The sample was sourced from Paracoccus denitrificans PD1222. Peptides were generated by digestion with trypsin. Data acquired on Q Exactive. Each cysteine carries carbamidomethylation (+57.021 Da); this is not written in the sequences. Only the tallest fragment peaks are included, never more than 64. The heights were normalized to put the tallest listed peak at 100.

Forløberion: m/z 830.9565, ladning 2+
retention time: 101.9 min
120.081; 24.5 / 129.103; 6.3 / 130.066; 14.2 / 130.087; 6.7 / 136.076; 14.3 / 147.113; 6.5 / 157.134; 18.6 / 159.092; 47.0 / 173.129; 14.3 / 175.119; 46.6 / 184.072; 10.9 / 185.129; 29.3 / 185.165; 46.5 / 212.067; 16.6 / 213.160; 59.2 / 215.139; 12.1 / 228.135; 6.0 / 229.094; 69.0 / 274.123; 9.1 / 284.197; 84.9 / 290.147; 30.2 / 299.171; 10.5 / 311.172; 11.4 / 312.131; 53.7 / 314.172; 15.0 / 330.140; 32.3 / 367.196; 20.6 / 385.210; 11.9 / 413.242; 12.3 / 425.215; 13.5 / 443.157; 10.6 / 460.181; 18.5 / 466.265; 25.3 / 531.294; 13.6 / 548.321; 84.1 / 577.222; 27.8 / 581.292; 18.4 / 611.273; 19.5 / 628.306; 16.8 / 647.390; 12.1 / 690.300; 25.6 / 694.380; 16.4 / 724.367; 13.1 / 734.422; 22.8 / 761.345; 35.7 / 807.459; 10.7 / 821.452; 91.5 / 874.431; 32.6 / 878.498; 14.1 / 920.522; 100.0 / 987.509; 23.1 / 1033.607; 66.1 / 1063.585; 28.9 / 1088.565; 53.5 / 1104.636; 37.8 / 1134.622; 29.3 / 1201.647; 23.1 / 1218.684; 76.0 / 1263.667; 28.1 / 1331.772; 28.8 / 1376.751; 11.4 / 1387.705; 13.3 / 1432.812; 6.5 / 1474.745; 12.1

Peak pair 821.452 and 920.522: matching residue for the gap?
The step is 99.070; valine (V) has residue mass 99.068 and matches it.

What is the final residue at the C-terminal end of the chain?
Arginine, symbol R.

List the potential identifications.
NNTLNALVSSVPYIR - 0.99

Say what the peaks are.
immonium Y: 136.08
int(AL-CO): 157.13
y1+: 175.12
int(AL): 185.13
b2-NH3+: 212.07
int(TL): 215.14
int(LN): 228.14
b2+: 229.09
int(LNA): 299.17
b3-H2O+: 312.13
b3+: 330.14
b4-H2O+: 425.22
y4-NH3+: 531.29
y4+: 548.32
b6+: 628.31
y5+: 647.39
b7-NH3+: 724.37
y6+: 734.42
y7+: 821.45
y8+: 920.52
y9+: 1033.61
y10+: 1104.64
y11+: 1218.68
y12+: 1331.77
y13+: 1432.81
Likely also present: VIAIEAGQAIIDVGYK, charge 2, m/z 830.47; its peaks: y1+ 147.11, b2+ 213.16, b3+ 284.20, y3+ 367.20, y4+ 466.27, y5+ 581.29, y6+ 694.38, y7+ 807.46, y8+ 878.50, y10+ 1063.59, y11+ 1134.62, y12+ 1263.67, y13+ 1376.75